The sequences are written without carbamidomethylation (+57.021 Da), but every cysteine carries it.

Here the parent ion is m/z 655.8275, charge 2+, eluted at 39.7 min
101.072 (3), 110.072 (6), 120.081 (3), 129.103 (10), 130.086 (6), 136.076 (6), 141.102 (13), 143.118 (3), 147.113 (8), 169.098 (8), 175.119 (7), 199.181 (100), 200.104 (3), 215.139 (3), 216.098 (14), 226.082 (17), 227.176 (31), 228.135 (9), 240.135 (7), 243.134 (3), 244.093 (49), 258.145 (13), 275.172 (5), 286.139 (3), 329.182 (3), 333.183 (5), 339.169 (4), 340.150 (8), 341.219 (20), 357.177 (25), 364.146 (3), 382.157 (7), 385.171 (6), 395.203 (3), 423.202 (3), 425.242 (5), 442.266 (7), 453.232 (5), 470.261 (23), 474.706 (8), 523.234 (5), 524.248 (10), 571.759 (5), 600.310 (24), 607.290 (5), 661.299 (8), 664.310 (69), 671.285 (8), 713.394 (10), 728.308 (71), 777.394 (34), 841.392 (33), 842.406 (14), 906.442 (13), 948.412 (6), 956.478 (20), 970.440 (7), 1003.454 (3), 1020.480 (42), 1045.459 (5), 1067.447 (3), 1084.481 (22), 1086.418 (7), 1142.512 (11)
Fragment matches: 175.119: y1, 199.181: a2, 227.176: b2, 339.169: internal-INE-18, 341.219: b3, 357.177: internal-INE, 423.202: y3, 442.266: a4, 453.232: b4-17, 470.261: b4, 524.248: y4, 607.290: y5-64, 664.310: y6-64, 671.285: y5, 728.308: y6, 777.394: y7-64, 841.392: y7, 906.442: y8-64, 970.440: y8, 1020.480: y9-64, 1067.447: y9-17, 1084.481: y9
Likeliest peptide: LINEIGM[Oxidation]TM[Oxidation]TR
Certainty: firm, 99%
Modifications: oxidation on M7 and oxidation on M9
Formula: C53H95N15O19S2
Monoisotopic mass: 1309.6370 Da
Mass error: +2.6 ppm
Explained intensity: 60%
Bond coverage: 8 of 10
Source protein: Titin (sls, Q9I7U4)
Residues: 7263-7273
Protein's organism: Drosophila melanogaster

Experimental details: The sample analysed here came from Drosophila melanogaster. Sample details: material: flight muscle. Proteolysis was carried out with trypsin. For these measurements the instrument was Q Exactive HF and fragmentation was done by HCD.